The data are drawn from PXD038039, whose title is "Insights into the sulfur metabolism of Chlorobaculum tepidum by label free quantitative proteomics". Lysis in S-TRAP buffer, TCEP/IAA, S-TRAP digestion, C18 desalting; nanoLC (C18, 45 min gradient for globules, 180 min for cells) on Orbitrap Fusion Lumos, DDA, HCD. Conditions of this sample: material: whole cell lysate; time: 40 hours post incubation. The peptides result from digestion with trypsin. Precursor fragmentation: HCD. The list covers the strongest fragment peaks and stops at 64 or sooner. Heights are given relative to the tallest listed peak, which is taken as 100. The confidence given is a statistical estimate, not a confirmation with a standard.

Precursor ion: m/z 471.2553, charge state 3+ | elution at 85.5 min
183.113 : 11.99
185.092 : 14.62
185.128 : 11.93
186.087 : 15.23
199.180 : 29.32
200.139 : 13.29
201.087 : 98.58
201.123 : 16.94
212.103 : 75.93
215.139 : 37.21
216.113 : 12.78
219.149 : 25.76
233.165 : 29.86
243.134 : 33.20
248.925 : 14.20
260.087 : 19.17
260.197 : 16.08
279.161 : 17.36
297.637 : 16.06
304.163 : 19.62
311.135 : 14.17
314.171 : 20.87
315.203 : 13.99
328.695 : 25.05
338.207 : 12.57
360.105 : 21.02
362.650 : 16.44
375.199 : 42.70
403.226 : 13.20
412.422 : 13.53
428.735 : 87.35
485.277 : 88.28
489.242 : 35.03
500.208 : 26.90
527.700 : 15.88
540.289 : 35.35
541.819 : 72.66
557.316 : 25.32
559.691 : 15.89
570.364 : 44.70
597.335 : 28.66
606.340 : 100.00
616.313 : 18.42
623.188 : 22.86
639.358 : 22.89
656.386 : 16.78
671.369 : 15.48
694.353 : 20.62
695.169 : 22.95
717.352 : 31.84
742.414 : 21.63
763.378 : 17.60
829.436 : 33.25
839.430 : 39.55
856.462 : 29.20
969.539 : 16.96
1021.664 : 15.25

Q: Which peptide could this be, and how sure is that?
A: AEELIAEVPRER
Conf.: very high
Could also be: none in contention

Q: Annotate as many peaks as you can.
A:
606.340,y10^2
201.087,b2
485.277,y8^2
428.735,y7^2
541.819,y9^2
839.430,y7-NH3
215.139,internal EL-CO
540.289,y4-NH3
243.134,internal EL
856.462,y7
597.335,y10-H2O^2
557.316,y4
328.695,y5^2
639.358,y5-NH3
314.171,internal IAE
304.163,y2
279.161,y4^2
969.539,y8
656.386,y5
185.128,internal IA

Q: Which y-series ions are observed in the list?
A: y2, y4, y5, y7, y8, y9 and y10.

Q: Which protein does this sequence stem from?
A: Peptidyl-prolyl cis-trans isomerase (CT1896, Q8KB93), residues 73 to 84.